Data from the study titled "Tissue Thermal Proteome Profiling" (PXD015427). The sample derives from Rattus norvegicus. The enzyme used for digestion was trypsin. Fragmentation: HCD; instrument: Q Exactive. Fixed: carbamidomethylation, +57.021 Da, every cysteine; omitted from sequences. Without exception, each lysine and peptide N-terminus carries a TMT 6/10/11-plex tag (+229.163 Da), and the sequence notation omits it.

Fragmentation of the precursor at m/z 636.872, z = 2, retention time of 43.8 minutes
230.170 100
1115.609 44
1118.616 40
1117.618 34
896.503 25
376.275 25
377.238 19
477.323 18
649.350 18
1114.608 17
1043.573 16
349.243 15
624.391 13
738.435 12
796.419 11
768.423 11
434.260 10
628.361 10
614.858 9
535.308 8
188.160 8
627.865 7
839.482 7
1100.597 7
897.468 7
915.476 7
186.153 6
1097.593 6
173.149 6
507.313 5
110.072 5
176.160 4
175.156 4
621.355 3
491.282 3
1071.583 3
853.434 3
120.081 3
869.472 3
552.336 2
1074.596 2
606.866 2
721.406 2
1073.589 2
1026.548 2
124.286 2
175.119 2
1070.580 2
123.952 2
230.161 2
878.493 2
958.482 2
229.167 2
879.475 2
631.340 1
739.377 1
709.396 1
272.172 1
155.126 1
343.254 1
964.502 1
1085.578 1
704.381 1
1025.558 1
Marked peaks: 120.081: imm F; 230.170: tag ion; 349.243: a1; 376.275: y1; 377.238: b1; 434.260: b2; 477.323: y2; 507.313: a3; 535.308: b3; 621.355: a4; 624.391: y3; 627.865: prec-H2O++; 628.361: prec-NH3++; 631.340: b4-H2O; 649.350: b4; 721.406: y4-NH3; 738.435: y4; 768.423: a5; 796.419: b5; 839.482: y5; 869.472: a6; 878.493: y6-H2O; 879.475: y6-NH3; 896.503: y6; 897.468: b6
ID: FGTNFTK, firm, 99%
Modified residues: only the fixed ones; Chemical formula: C54[13C]8H95N11[15N]2O15; Matched intensity: 57%; Cleavages seen: 6 of 6; Species: Rattus norvegicus; Precursor neutral mass: 1271.729 Da; Residues the ladder does not order: none